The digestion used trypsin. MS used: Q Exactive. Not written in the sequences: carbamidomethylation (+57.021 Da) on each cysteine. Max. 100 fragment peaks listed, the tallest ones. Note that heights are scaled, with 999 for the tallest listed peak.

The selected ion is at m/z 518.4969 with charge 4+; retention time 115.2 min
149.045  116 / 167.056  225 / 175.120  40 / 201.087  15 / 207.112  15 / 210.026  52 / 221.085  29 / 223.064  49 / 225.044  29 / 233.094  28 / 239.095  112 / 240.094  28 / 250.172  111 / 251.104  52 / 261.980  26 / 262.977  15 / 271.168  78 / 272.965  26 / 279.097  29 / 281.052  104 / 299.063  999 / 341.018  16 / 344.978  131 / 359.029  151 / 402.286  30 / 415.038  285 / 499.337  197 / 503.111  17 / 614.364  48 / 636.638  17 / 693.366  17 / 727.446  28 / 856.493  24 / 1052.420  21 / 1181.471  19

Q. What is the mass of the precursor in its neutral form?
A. 2069.958 Da = 4 × (m/z − 1.00728).

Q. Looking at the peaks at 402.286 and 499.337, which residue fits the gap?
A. The residue matching the gap of 97.051 is proline (P), residue mass 97.053.

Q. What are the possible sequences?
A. YDEFMHASYAELDPVKR
Reliability: 0.99

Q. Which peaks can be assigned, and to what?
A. y1 = 175.120, y4²⁺ = 250.172, a2 = 251.104, b2 = 279.097, y3 = 402.286, y4 = 499.337, y5 = 614.364, y16³⁺ = 636.638, y12²⁺ = 693.366, y6 = 727.446, y7 = 856.493